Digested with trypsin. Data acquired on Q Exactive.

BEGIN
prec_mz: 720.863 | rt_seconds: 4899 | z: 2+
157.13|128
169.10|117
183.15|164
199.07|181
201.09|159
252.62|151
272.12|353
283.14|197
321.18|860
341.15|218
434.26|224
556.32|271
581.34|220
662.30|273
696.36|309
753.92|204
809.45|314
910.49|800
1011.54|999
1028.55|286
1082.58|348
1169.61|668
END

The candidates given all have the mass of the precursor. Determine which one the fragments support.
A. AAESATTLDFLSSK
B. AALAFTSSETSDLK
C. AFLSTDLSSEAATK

Best fit: A
Matched ions (b and y): 10 for A, 0 for B and 0 for C.

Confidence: very strong, 99%
Peaks accounted for:
m/z 201.09: AE internal
m/z 272.12: b3
m/z 321.18: y3
m/z 341.15: b4-18
m/z 434.26: y4
m/z 581.34: y5
m/z 696.36: y6
m/z 809.45: y7
m/z 910.49: y8
m/z 1011.54: y9
m/z 1082.58: y10
m/z 1169.61: y11